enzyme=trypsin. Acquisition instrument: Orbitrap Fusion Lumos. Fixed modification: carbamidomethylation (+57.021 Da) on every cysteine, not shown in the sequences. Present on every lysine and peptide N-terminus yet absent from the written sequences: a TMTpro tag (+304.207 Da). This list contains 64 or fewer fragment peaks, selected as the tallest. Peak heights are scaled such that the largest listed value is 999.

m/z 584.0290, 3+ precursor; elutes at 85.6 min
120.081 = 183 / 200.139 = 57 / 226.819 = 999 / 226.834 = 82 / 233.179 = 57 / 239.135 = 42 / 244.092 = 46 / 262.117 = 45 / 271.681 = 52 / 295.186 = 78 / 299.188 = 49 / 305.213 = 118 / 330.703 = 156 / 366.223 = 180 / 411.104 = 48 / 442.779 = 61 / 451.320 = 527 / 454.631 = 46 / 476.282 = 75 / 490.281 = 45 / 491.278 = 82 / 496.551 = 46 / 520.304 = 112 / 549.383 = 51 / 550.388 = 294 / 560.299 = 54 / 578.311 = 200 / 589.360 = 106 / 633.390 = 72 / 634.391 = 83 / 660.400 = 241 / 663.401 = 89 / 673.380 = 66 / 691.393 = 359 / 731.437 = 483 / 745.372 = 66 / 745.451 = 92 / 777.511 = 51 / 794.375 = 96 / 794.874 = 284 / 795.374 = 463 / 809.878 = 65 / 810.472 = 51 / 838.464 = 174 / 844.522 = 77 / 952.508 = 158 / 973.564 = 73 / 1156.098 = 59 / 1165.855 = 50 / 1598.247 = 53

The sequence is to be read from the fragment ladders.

The precursor's neutral mass is 1749.065 Da, given m/z 584.0290 and charge 3+.

From a start of water plus a proton (19.018), the y ions read from the C-terminal end:
y1 451.320: +432.302 = K(+304.21)
y2 550.388: +99.068 = V
y4 777.511: +227.123 = maybe A + R, or L/I + N, or Q + V; order not shown
Interval from the last y ion to the full peptide (MH+): 972.56 = an unassigned stretch

Series: b; read from: N-terminus; start: a proton (1.007):
b2 476.282: +475.275 = maybe G + N, after taking off the terminal +304.21; order not shown
b3 589.360: +113.078 = L/I
b4 660.400: +71.040 = A
b5 731.437: +71.037 = A
b6 844.522: +113.085 = L/I
b7 973.564: +129.042 = E

These singly charged ions give only part of the sequence: [475.275 Da]LAALE[227.123 Da]VK. I and L are not distinguished.

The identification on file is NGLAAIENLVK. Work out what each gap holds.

475.275: [TMTpro]-NG, 475.272 by calculation
227.123: NL, 227.127 by calculation
Total: 1749.065 Da calculated, 1749.065 Da from the precursor.

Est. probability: 0.99
Peaks accounted for: {"305.213": "tag ion", "451.320": "y1", "476.282": "b2", "550.388": "y2", "589.360": "b3", "660.400": "b4", "731.437": "b5", "777.511": "y4", "844.522": "b6", "973.564": "b7"}